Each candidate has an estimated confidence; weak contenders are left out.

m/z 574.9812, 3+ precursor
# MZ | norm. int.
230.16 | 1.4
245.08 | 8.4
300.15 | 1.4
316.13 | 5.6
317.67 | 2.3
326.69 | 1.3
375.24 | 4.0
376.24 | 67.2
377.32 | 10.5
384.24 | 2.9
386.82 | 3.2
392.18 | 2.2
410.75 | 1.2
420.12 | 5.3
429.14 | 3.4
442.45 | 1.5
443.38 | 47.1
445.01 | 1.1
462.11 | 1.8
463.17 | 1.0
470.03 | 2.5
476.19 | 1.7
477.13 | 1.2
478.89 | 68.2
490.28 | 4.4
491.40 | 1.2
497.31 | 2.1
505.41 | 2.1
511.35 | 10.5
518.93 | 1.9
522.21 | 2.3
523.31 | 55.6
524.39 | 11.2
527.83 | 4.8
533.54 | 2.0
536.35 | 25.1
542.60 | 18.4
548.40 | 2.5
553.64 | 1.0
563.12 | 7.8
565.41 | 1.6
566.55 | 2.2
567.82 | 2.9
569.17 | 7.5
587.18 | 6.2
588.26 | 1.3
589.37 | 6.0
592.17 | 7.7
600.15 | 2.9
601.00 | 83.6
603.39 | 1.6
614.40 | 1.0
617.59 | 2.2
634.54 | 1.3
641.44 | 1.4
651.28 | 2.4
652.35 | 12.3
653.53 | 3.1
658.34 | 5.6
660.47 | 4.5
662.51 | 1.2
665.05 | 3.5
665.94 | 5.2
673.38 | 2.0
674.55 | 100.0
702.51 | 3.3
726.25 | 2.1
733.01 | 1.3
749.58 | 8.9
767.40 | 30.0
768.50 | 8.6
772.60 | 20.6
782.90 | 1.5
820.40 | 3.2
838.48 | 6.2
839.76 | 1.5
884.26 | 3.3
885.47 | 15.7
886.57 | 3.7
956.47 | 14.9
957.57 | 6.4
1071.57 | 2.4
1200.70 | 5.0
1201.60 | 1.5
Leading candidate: [+229.1629]-EDIANLADEFK[+229.1629]
Assignment confidence: 0.99
Chemical formula: C71[13C]8H125N15[15N]2O25 | Explained intensity: 74% | Bond coverage: 8 of 10 | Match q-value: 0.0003 | Protein match: Aconitate hydratase, mitochondrial (ACO2, Q99798) | Position in protein: 313-323 | Organism: Homo sapiens | Order taken from the database: E1-I3
Identified fragments: 674.55 [b(10)^2+], 601.00 [b(9)^2+], 478.89 [b(7)^2+], 376.24 [y(1)], 523.31 [y(2)], 443.38 [b(6)^2+], 767.40 [y(4)], 536.35 [b(8)^2+], 885.47 [b(6)], 956.47 [b(7)], 652.35 [y(3)], 524.39 [y(2) 13C], 377.32 [y(1) 13C], 768.50 [y(4) 13C], 957.57 [b(7) 13C], 587.18 [b(3)], 838.48 [y(5)], 658.34 [b(4)], 1200.70 [b(9)], 886.57 [b(6) 13C], 820.40 [y(5)-18], 386.82 [b(5)^2+], 653.53 [y(3) 13C], 384.24 [y(4)^2+], 1071.57 [b(8)], 1201.60 [b(9) 13C], 588.26 [b(3) 13C]

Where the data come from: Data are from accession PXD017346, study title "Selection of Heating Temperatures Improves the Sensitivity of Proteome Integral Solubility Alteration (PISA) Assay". Species: Homo sapiens. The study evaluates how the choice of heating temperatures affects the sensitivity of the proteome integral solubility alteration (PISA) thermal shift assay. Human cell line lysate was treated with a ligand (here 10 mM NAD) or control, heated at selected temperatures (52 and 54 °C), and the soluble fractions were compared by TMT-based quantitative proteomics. Sample conditions: material: cell line lysate. Proteins were subjected to digestion with trypsin. How were the spectra acquired? On Orbitrap Fusion, using CID. Fragments were measured at unit resolution, so match them within 0.5 m/z.